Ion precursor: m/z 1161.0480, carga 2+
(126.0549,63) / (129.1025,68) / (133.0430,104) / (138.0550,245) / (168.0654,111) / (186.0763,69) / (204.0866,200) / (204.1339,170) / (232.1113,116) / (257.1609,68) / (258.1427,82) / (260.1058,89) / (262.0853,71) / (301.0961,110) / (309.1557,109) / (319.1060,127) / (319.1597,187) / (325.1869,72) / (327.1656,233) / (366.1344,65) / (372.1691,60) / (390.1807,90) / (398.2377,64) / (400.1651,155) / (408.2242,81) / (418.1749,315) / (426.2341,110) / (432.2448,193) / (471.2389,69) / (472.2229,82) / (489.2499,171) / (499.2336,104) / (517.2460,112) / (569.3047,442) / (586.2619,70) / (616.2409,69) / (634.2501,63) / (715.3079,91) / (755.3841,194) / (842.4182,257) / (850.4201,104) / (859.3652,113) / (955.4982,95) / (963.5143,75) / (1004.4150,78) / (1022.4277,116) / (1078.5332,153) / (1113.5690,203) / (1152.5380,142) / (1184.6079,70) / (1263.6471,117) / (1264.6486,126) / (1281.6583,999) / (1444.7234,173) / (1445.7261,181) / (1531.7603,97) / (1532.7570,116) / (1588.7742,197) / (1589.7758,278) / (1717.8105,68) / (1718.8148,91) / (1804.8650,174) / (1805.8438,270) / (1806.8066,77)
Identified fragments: 204.1339 y2 +GK, 319.1597 y3 +D, 432.2448 y4 +L, 569.3047 y5 +H, 755.3841 y6 +W, 842.4182 y7 +S, 955.4982 y8 +L, 1113.5690 y10 +GT, 1184.6079 y11 +A, 1281.6583 y12 +P, 1444.7234 y13 +Y, 1531.7603 y14 +S, 1588.7742 y15 +G, 1717.8105 y16 +E, 1804.8650 y17 +S, 258.1427 b3 +VGT, 418.1749 b4 +C[Carbamidomethyl], 517.2460 b5 +V, 1263.6471 y12-18, 400.1651 b4-18, 499.2336 b5-18, 586.2619 b6-18, 715.3079 b7-18, 859.3652 b9-18, 1022.4277 b10-18, 129.1025 a2, 390.1807 a4, 489.2499 a5, 1152.5380 precursor-17^2+, 232.1113 int C[Carbamidomethyl]V-28, 260.1058 int C[Carbamidomethyl]V, 262.0853 int TC[Carbamidomethyl], 301.0961 int GTC[Carbamidomethyl]-18, 319.1060 int GTC[Carbamidomethyl], 327.1656 int PAGT, 133.0430 immonium C(cam), 1264.6486 y12-18 isotope, 1445.7261 y13 isotope, 1532.7570 y14 isotope, 1589.7758 y15 isotope, 1718.8148 y16 isotope
Call: VGTC[Carbamidomethyl]VSEGSYPAGTLSWHLDGK
Confidence in the match: 0.99
Theoretical neutral mass: 2320.0794 Da; Precursor error: +0.9 ppm; Matched intensity: 75%; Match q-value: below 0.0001; Measured neutral mass: 2320.081 Da

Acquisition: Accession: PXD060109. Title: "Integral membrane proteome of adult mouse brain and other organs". Sample organism: Mus musculus. Conditions of this sample: genotype: wild type; material: lung; extract: integral membrane fraction (carbonate-extracted); time: adult. Proteolysis was carried out with trypsin.